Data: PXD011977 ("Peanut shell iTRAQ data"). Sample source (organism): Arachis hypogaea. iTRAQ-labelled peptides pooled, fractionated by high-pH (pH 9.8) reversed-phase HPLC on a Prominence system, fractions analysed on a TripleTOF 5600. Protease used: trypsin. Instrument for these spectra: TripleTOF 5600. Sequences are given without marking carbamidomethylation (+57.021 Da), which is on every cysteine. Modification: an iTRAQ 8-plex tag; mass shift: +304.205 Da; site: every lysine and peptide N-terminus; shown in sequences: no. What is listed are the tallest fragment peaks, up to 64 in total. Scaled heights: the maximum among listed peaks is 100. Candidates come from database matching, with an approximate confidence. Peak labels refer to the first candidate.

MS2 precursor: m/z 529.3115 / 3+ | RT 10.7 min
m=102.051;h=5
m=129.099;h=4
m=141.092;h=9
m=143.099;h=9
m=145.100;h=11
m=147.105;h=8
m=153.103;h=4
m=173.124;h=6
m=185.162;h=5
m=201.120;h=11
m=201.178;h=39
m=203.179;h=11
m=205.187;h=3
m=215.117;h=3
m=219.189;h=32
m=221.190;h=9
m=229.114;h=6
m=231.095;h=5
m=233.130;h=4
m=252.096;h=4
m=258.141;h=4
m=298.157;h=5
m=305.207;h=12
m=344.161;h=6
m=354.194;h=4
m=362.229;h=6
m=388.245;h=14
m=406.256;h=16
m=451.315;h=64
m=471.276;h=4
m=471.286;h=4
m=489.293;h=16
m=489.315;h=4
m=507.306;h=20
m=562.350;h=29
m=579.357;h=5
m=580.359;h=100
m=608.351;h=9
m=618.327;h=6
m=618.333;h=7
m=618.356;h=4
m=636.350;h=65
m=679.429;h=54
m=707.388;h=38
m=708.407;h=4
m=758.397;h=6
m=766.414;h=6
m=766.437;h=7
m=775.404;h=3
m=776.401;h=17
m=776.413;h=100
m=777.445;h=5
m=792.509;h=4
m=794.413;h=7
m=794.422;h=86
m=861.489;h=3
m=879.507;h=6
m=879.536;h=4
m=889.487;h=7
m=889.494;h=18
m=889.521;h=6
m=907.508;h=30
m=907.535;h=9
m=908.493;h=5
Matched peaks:
451.315: y1
580.359: y2
679.429: y3
792.509: y4
879.536: y5
406.256: b1
507.306: b2
636.350: b3
707.388: b4
794.422: b5
907.508: b6
562.350: y2-H2O
388.245: y4-NH3^2
489.293: b2-H2O
618.333: b3-H2O
776.413: b5-H2O
889.494: b6-H2O
608.351: a3
879.507: a6
231.095: TE internal
Peptide: TTEASLVEK (confidence 99%)
Modified residues: only the fixed ones; Explained intensity: 67%; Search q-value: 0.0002; Precursor neutral mass: 1584.913 Da; Stretches of unproven order: none